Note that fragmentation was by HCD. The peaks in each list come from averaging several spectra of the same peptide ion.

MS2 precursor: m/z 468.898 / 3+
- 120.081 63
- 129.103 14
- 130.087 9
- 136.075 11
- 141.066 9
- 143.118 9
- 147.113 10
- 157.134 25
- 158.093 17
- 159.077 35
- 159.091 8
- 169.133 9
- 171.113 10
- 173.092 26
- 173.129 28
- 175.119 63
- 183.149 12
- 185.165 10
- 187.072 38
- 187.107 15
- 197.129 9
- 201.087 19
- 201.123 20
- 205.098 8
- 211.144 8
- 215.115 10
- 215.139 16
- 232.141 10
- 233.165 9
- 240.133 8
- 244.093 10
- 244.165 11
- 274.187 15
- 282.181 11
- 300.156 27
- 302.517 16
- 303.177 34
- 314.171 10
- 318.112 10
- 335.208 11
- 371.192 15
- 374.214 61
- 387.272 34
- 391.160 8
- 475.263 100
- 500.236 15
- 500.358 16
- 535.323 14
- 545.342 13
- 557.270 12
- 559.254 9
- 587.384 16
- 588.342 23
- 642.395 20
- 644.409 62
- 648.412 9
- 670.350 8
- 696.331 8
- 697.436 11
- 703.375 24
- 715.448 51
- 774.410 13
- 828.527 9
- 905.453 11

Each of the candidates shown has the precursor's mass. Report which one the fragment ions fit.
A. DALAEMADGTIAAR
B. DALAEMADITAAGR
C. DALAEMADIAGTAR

The answer is DALAEMADITAAGR, option B. Matches (b and y ions) = 9 for A, 13 for B and 10 for C.

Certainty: secure
Annotated peaks:
| m/z | ion |
|---|---|
| 158.093 | y1-NH3 |
| 159.077 | a2 |
| 175.119 | y1 |
| 187.072 | b2 |
| 215.115 | y2-NH3 |
| 232.141 | y2 |
| 300.156 | b3 |
| 303.177 | y3 |
| 314.171 | internal LAE |
| 318.112 | internal MAD |
| 371.192 | b4 |
| 374.214 | y4 |
| 475.263 | y5 |
| 500.236 | b5 |
| 588.342 | y6 |
| 703.375 | y7 |
| 774.410 | y8 |
| 905.453 | y9 |